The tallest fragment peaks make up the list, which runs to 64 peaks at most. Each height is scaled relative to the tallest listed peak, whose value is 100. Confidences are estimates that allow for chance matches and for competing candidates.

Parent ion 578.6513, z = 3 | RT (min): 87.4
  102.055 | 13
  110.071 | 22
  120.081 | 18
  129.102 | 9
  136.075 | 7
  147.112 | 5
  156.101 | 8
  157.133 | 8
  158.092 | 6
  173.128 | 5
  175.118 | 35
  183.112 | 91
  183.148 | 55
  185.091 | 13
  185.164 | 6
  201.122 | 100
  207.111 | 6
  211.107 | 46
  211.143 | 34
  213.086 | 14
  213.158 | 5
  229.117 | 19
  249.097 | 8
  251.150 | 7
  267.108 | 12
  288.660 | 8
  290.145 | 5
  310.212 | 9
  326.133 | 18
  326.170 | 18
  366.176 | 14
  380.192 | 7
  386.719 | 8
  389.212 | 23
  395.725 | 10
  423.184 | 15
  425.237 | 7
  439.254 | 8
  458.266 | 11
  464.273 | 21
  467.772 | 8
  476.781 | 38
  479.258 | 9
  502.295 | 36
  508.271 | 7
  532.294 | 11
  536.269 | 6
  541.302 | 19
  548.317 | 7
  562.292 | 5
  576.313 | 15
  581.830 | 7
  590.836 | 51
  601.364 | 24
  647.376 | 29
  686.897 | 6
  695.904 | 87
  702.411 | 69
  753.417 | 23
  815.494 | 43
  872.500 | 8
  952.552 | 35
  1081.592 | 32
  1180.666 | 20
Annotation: y(1) = 175.118 | y(2) = 290.145 | y(3) = 389.212 | y(4) = 502.295 | y(5) = 601.364 | y(6) = 702.411 | y(7) = 815.494 | y(8) = 952.552 | y(8)++ = 476.781 | y(9) = 1081.592 | y(9)++ = 541.302 | y(10) = 1180.666 | y(10)++ = 590.836 | y(11)++ = 647.376 | y(12)++ = 695.904 | y(12)+++ = 464.273 | y(13)++ = 753.417 | b(2) = 229.117 | y(1)-NH3 = 158.092 | y(8)-H2O++ = 467.772 | y(9)-H2O++ = 532.294 | y(10)-H2O++ = 581.830 | y(12)-H2O++ = 686.897 | b(2)-H2O = 211.107 | b(3)-H2O = 326.133 | b(4)-H2O = 423.184 | b(5)-H2O = 536.269 | a(1) = 102.055 | a(2) = 201.122 | internal PI-CO = 183.148 | internal DP-CO = 185.091 | internal IV-CO = 185.164 | internal PI = 211.143 | internal DP = 213.086 | internal IV = 213.158 | internal EH-H2O = 249.097 | internal HL = 251.150 | internal EH = 267.108 | internal PIV = 310.212 | internal DPI = 326.170 | internal VEH = 366.176 | internal EHL = 380.192 | internal VDPI = 425.237 | internal PIVE = 439.254 | internal IVEH = 479.258 | internal PIVEH = 576.313 | immonium H = 110.071
Top candidate: EVDPIVEHLTVLVDR
Certainty: 0.99
Other contenders: none in contention
Modifications: none; Formula: C77H128N20O25; Error: -2.2 ppm; Share of listed intensity explained: 83%; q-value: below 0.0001; Order not shown by the fragments: E1-V2

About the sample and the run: Species sampled: Marchantia polymorpha. Sample details: run type: fraction series; material: thallus with rhizoids; pooled conditions: Tak-1, Tak-2, Mpfer-1, Mpmri-1; extract: strong cation exchange fractionation; fraction: SCX fraction 8. Proteins were digested with trypsin. These are HCD spectra acquired on Q Exactive Plus.